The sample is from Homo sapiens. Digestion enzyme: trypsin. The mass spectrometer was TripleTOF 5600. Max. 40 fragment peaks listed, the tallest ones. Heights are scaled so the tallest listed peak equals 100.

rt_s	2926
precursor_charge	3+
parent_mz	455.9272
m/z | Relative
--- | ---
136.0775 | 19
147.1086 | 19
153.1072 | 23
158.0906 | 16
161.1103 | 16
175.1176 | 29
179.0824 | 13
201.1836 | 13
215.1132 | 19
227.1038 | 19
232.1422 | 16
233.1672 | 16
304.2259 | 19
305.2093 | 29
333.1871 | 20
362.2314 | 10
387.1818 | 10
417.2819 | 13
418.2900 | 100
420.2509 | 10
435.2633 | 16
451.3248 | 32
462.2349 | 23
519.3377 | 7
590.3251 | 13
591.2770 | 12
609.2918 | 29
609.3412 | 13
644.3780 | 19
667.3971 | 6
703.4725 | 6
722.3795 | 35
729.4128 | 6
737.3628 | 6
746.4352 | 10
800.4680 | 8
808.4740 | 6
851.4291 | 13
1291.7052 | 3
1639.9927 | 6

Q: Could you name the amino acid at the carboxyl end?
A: R, arginine.

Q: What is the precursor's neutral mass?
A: (m/z − 1.00728) × 3 = 1364.760 Da.

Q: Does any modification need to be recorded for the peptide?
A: Yes; an iTRAQ 8-plex tag on the N-terminus.

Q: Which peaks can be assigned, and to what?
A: 175.1176 [y1 +R], 232.1422 [y2 +G], 333.1871 [y3 +T], 462.2349 [y4 +E], 609.2918 [y5 +F], 722.3795 [y6 +L], 851.4291 [y7 +E], 418.2900 [b1 +(itraq8)-L], 158.0906 [y1-NH3], 215.1132 [y2-NH3], 591.2770 [y5-H2O], 227.1038 [internal PE], 305.2093 [intact tag]

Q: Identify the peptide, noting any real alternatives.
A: (itraq8)-LPELFETGR [0.99]

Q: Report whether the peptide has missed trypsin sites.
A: The peptide contains none.